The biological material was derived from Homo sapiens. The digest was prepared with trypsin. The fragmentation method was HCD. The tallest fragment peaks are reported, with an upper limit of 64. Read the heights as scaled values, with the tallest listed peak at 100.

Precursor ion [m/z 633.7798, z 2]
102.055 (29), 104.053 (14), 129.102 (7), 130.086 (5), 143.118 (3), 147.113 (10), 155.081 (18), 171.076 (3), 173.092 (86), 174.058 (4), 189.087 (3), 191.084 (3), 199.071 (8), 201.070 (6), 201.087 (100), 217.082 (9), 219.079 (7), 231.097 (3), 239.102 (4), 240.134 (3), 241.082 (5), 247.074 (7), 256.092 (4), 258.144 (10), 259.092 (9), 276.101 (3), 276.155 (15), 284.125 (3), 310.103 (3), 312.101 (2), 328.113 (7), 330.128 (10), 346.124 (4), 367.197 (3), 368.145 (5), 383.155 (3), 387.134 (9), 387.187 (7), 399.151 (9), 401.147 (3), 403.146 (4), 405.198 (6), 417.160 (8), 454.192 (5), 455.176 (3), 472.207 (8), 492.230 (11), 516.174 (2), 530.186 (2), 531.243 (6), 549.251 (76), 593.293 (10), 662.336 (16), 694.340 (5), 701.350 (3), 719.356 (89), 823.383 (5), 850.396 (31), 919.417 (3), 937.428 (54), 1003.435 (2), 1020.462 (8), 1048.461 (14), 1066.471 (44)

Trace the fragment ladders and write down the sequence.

The neutral mass of the precursor (m/z 633.7798, 2+) is 1265.545 Da.

Reading from the C-terminal end, the y series starts at water plus a proton (19.018):
y1 147.113: +128.095 = K
y2 276.155: +129.042 = E
y3 405.198: +129.043 = E
y4 492.230: +87.032 = S
y5 549.251: +57.021 = G
y6 662.336: +113.085 = L/I
y7 719.356: +57.020 = G
y8 850.396: +131.040 = M
y9 937.428: +87.032 = S
y10 1066.471: +129.043 = E
Final y -> MH+: 200.08 = a gap (could be A + E, in either order)

b ladder, read from the N-terminal end, beginning with a proton (1.007):
b2 201.087: +200.080 = a gap (could be A + E, in either order)
b3 330.128: +129.041 = E
b4 417.160: +87.032 = S

These singly charged ions give only part of the sequence: [200.080 Da]ESMGLGSEEK. L = Leu or Ile.

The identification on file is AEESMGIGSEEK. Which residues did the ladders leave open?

200.080: AE, 200.080 by calculation
The peptide's calculated mass is 1265.545 Da.

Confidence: 0.99
Peak assignments: 201.087 [b2], 719.356 [y7], 173.092 [a2], 549.251 [y5], 937.428 [y9], 1066.471 [y10], 850.396 [y8], 102.055 [Imm-E], 662.336 [y6], 276.155 [y2], 104.053 [Imm-M], 1048.461 [y10-H2O], 492.230 [y4], 147.113 [y1], 258.144 [y2-H2O], 330.128 [b3], 399.151 [b4-H2O], 217.082 [internal ES], 259.092 [internal EE], 199.071 [internal ES-H2O], 417.160 [b4], 219.079 [internal SM], 129.102 [y1-H2O], 387.187 [y3-H2O], 328.113 [internal EES-H2O], 531.243 [y5-H2O], 201.070 [internal SM-H2O], 405.198 [y3], 130.086 [y1-NH3], 241.082 [internal EE-H2O], 346.124 [internal EES], 403.146 [internal GSEE], 701.350 [y7-H2O], 919.417 [y9-H2O], 231.097 [internal EE-CO], 276.101 [internal SMG], 189.087 [internal ES-CO], 191.084 [internal SM-CO], 530.186 [b5-H2O]